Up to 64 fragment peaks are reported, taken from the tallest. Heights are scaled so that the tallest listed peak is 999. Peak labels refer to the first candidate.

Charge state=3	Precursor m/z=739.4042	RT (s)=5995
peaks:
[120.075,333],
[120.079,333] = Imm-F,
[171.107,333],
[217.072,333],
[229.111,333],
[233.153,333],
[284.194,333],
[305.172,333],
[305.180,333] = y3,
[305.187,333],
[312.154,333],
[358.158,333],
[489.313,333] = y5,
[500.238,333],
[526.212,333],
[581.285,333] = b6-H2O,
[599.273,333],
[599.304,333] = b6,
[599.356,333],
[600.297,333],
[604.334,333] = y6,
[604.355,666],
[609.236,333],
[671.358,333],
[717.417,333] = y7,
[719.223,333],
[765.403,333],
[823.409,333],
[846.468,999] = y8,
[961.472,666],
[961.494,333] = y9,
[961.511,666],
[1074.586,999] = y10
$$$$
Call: VADELAPSIVFIDEIDAIGTK, 90%
Modifications: none | Formula: C100H162N22O34 | Precursor mass error: +12.8 ppm | Explained intensity: 35% | Protein's organism: Chlamydomonas reinhardtii | Measured neutral mass: 2215.191 Da

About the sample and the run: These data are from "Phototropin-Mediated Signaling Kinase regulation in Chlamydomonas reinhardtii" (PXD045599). The sample originates from Chlamydomonas reinhardtii. Proteolysis was carried out with trypsin. MS/MS acquired on TripleTOF 5600.